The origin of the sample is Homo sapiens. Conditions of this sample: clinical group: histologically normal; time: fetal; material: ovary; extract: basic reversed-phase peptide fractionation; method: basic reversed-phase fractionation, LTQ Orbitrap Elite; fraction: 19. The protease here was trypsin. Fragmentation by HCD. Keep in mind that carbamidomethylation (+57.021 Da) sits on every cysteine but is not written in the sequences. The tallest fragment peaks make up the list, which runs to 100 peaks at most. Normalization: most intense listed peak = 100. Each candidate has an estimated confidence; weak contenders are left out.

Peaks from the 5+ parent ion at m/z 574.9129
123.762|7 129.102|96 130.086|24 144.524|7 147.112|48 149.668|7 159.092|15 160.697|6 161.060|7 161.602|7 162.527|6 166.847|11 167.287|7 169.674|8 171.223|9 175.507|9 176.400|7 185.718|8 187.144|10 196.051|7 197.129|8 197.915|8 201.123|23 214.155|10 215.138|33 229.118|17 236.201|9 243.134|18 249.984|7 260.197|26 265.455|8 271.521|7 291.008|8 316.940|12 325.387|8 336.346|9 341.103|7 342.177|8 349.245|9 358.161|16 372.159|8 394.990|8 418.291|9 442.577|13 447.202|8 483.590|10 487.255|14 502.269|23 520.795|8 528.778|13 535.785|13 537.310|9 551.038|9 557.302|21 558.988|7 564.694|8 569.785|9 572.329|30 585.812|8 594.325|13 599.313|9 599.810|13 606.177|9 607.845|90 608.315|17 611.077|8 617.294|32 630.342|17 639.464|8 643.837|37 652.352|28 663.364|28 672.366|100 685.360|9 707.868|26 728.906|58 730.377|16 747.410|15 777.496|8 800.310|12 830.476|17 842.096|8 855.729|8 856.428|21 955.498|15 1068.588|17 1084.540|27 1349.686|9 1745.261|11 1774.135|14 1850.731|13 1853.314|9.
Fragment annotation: y1 (147.112); y2 (260.197); y7 (830.476); y10^2+ (572.329); y11^2+ (607.845); y12^2+ (672.366); y13^2+ (728.906); b4 (502.269); b5 (617.294); b6 (730.377); b8^2+ (487.255); b10^2+ (608.315); b11^2+ (643.837); b12^2+ (707.868); y1-18 (129.102); y1-17 (130.086); y12-18^2+ (663.364); b3-17 (372.159); b8-18 (955.498); b9-18 (1068.588); b10-18^2+ (599.313); b10-17^2+ (599.810); ID-28 internal (201.123); EI-28 internal (215.138); ID internal (229.118); EI internal (243.134); EID internal (358.161)
Match: KMEIDLKDLEAQIEAANKARDEVIK (confidence 0.99)
Mass error: +2.2 ppm
Source protein: Myosin-10 (MYH10, P35580)